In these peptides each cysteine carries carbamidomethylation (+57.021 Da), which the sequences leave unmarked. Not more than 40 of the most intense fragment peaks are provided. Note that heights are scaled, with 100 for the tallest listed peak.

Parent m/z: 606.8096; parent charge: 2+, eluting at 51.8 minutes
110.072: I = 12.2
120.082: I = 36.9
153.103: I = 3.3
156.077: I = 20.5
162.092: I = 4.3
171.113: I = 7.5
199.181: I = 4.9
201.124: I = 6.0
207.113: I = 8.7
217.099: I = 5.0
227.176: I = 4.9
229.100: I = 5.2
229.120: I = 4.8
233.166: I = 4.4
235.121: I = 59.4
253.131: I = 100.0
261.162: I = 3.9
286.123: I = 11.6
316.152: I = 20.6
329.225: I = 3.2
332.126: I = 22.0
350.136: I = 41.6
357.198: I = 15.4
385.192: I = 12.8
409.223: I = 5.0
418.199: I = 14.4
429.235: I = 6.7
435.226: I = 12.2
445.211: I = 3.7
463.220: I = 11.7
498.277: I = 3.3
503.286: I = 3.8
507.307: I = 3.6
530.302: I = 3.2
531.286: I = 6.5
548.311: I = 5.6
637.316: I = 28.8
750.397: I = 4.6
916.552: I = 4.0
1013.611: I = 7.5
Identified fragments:
110.072,imm. H
120.082,imm. F
156.077,y1+
199.181,internal-LL-CO
201.124,internal-DL-CO
207.113,a2+
217.099,b2-H2O+
227.176,internal-LL
229.100,internal-PM
229.120,internal-DL
235.121,y2-H2O+
253.131,y2+
286.123,internal-PMG
316.152,internal-SDL
332.126,b3-H2O+
350.136,b3+
385.192,internal-PMGV
409.223,y4+
429.235,internal-SDLL
435.226,a4+
445.211,b4-H2O+
463.220,b4+
637.316,y6+
750.397,y7+
Candidate: FSDLLPMGVPH
ID confidence: very high
Chemical formula: C56H85N13O15S; Monoisotopic mass: 1211.6009 Da; Species: Homo sapiens; Observed mass: 1211.605 Da

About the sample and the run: Source organism: Homo sapiens. Peptide fragmentation: HCD.